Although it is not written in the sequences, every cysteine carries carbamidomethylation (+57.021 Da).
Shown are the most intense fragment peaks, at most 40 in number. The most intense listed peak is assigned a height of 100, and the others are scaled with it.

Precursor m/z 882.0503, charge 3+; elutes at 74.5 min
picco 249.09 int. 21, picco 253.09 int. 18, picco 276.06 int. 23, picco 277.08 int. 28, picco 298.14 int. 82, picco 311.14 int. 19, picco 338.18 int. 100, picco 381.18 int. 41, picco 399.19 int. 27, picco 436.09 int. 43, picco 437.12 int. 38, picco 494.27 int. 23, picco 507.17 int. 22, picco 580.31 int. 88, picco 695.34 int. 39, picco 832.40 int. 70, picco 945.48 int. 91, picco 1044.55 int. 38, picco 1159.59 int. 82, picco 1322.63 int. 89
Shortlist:
  M[+15.9949]ECCDVPAETLYDVLHDIEYR (very strong)
Precursor mass error: -0.0 ppm | Intensity explained: 89% | Cleavages seen: 10 of 20 | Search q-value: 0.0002 | Source protein: START domain-containing protein 10 (STARD10, Q9Y365) | Position in protein: 72-92 | Species: Homo sapiens
Peak labels:
249.09,a2
253.09,internal-HD
276.06,internal-CD
277.08,b2
298.14,internal-PAE
338.18,y2
399.19,internal-PAET
436.09,internal-CCD
437.12,b3
580.31,y4
695.34,y5
832.40,y6
945.48,y7
1044.55,y8
1159.59,y9
1322.63,y10

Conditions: Sample species: Homo sapiens. Digestion protease: trypsin. What were the spectra measured on? LTQ Orbitrap Velos.